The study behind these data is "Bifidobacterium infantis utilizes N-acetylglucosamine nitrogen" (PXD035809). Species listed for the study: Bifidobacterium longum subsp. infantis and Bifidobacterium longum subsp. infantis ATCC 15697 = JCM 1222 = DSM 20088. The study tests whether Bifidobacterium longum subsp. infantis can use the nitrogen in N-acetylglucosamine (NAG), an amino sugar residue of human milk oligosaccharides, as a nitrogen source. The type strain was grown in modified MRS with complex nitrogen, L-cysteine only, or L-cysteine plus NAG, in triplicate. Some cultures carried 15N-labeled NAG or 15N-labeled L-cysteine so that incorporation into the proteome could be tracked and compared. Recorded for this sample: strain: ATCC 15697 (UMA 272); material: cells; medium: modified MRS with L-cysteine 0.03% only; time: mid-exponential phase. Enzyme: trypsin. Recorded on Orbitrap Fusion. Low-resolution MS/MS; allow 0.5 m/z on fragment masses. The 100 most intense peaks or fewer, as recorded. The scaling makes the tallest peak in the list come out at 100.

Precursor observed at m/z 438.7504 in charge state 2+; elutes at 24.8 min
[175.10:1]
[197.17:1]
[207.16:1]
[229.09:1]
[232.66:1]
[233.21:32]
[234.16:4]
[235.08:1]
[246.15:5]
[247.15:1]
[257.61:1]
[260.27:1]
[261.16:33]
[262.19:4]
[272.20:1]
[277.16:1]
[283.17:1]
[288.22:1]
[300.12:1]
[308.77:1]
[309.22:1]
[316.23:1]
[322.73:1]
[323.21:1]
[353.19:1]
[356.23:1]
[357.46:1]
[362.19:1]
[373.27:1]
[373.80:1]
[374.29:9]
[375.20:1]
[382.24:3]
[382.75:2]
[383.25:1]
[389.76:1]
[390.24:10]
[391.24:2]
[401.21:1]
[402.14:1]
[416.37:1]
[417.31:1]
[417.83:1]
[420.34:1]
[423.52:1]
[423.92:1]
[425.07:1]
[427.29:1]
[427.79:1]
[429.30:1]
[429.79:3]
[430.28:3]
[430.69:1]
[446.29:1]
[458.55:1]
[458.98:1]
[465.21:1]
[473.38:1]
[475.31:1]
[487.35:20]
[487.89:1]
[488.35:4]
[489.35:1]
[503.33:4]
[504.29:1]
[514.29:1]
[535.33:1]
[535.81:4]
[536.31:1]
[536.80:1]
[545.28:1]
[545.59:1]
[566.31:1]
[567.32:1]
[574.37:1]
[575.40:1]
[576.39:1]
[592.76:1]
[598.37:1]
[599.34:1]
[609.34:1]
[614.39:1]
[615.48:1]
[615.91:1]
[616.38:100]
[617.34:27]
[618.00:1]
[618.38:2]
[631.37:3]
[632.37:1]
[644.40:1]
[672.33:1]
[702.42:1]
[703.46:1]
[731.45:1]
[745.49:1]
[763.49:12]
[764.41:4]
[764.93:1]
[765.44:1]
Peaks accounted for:
246.15	y2 +AR
374.29	y3 +Q
487.35	y4 +L
616.38	y5 +E
763.49	y6 +F
382.24	y6++
261.16	b2 +IF
390.24	b3 +E
503.33	b4 +L
631.37	b5 +Q
233.21	a2
429.79	parent-H2O++
375.20	y3 M+1
391.24	b3 M+1
504.29	b4 M+1
617.34	y5 M+1
632.37	b5 M+1
764.41	y6 M+1
Putative peptide: IFELQAR - 0.99
Modifications: none
Molecular formula: C40H65N11O11
Calculated mass: 875.4865 Da
Precursor mass error: -0.3 ppm
Share of listed intensity explained: 83%
Bonds covered: 5 of 6
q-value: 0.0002
Protein match: Glyceraldehyde-3-phosphate dehydrogenase, type I (Blon_0900, B7GQC0)
Residues: 21-27
Observed mass: 875.486 Da
Residues the ladder does not order: A6-R7